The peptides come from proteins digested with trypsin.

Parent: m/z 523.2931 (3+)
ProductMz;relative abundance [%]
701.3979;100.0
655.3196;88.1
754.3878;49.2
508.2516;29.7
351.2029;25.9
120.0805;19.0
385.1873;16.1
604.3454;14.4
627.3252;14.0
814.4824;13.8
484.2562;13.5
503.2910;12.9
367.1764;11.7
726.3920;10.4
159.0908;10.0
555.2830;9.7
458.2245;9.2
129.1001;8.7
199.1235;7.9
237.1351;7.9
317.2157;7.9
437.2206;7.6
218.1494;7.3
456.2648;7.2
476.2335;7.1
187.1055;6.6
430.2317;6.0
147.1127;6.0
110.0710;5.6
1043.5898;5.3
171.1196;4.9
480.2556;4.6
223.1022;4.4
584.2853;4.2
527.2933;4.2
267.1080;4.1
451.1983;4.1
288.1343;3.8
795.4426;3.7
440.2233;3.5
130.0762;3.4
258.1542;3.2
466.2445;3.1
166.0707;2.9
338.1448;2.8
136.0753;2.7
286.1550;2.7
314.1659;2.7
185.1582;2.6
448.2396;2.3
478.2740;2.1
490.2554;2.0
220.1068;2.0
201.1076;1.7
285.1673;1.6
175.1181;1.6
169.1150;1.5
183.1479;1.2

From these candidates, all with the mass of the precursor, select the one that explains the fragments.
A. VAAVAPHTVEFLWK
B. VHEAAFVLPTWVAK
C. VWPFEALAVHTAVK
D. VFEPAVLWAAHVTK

B fits best.

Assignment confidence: 0.99
What each peak is: y(1) (147.1127) | y(2) (218.1494) | y(3) (317.2157) | y(5) (604.3454) | y(6) (701.3979) | y(6)²⁺ (351.2029) | y(7) (814.4824) | b(2) (237.1351) | b(5) (508.2516) | b(6) (655.3196) | b(7) (754.3878) | y(9)-NH3 (1043.5898) | y(13)-NH3²⁺ (726.3920) | a(5) (480.2556) | a(6) (627.3252) | internal HE (267.1080) | internal WV (286.1550) | internal TW (288.1343) | internal HEA (338.1448) | internal PTW-H2O (367.1764) | internal PTW (385.1873) | internal PTWV (484.2562) | immonium H (110.0710) | immonium F (120.0805) | immonium W (159.0908)